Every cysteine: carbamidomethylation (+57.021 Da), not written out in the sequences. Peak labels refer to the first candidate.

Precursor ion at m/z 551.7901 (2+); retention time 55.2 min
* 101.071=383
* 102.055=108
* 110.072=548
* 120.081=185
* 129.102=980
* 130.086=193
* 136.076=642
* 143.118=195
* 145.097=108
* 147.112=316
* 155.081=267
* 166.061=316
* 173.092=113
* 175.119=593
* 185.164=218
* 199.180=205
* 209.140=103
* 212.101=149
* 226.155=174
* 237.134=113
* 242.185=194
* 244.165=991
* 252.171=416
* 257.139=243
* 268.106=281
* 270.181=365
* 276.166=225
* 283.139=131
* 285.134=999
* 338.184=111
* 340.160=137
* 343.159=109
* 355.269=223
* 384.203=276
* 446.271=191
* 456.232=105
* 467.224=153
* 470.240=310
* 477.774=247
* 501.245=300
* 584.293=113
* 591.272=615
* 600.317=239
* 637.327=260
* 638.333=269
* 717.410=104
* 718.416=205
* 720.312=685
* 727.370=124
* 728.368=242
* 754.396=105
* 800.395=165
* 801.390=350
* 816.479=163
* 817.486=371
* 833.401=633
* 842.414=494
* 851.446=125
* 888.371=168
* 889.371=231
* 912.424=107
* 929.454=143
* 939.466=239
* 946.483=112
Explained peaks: {"175.119": "y1", "276.166": "y2", "591.272": "y5", "720.312": "y6", "833.401": "y7", "946.483": "y8", "270.181": "b2", "929.454": "y8-NH3", "252.171": "b2-H2O", "129.102": "a1", "242.185": "a2", "355.269": "a3", "102.055": "immonium E"}
Potential peptides: {"K[+27.9949]LLEGEETR": "70%", "[+27.9949]-KLLEGEETR": "15%"}
Precursor neutral mass: 1101.566 Da

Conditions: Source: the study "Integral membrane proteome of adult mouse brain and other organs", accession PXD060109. In terms of species, the sample is from Mus musculus. Conditions of this sample: genotype: wild type; material: forebrain; extract: integral membrane fraction (carbonate-extracted); time: adult. Digested with trypsin.